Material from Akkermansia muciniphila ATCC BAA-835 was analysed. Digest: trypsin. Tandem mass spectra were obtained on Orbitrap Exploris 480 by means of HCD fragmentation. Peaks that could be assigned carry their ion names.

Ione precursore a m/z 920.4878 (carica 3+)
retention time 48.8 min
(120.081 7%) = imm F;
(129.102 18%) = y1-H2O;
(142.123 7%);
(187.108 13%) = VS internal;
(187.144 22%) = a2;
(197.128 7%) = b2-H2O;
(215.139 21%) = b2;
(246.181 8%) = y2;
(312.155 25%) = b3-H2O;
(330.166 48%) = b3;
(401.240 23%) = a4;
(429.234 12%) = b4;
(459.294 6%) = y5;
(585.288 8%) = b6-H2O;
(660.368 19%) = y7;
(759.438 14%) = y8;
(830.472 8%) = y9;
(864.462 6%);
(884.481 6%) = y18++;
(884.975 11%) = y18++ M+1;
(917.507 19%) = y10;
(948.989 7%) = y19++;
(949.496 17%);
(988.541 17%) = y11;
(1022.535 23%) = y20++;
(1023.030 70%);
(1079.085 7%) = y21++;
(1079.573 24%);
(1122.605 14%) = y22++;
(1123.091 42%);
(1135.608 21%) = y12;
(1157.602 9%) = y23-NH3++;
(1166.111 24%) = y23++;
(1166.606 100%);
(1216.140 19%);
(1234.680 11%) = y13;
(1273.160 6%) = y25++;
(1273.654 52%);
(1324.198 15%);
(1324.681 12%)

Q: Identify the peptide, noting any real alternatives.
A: LTDVSSIFENSGFKVFASAVSNGGVVK (highly likely)